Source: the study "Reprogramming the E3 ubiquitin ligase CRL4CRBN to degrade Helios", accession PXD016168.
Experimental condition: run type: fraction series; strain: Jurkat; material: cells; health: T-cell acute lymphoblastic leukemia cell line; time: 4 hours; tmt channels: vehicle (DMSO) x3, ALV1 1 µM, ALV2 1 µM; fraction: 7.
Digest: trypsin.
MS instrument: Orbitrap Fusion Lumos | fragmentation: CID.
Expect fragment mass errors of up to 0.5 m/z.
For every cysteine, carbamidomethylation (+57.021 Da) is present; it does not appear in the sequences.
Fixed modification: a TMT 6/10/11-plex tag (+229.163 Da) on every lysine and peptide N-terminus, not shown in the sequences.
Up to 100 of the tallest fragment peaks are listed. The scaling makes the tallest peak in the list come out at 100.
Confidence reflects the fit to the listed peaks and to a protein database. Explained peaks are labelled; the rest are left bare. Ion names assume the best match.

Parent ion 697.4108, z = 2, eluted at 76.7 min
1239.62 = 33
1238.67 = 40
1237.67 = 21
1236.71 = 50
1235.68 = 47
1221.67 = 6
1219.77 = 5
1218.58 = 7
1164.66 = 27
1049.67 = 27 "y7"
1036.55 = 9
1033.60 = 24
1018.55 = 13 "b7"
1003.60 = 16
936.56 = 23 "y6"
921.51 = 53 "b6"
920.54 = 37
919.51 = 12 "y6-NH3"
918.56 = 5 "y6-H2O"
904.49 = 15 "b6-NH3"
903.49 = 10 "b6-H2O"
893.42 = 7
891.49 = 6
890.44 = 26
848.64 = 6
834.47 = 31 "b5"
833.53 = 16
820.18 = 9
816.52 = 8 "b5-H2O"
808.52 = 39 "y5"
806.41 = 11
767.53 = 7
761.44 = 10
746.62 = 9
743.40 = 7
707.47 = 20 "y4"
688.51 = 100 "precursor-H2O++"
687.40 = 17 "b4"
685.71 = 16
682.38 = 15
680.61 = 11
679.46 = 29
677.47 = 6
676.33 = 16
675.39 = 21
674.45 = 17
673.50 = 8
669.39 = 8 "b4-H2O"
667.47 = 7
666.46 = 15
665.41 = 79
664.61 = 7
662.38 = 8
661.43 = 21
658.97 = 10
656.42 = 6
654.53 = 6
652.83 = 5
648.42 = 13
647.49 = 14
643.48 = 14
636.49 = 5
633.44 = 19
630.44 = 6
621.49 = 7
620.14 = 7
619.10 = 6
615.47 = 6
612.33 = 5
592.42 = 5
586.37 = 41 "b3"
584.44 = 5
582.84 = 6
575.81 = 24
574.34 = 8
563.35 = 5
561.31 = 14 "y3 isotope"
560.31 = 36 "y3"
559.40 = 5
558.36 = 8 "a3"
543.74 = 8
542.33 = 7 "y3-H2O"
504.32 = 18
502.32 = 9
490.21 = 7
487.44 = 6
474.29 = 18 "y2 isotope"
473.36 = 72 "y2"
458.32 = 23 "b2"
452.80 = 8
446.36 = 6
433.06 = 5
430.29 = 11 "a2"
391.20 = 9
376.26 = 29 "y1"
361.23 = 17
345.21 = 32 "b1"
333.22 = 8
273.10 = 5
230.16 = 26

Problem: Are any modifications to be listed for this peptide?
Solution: No.

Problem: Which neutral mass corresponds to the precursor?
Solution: The calculation (m/z − 1.00728) × 2 returns 1392.807 Da.

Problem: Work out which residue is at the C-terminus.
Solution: Residue: lysine (K).

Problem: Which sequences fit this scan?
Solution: DLQTFSPK, confident

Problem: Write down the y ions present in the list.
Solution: y1, y2, y3, y4, y5, y6 and y7.

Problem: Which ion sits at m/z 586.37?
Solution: The ion b3 gives the peak at m/z 586.37; it corresponds to the first 3 residues (DLQ), charge 1+.

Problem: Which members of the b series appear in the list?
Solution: b1, b2, b3, b4, b5, b6 and b7.

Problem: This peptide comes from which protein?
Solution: DNA polymerase iota (POLI, Q9UNA4), residues 285 to 292.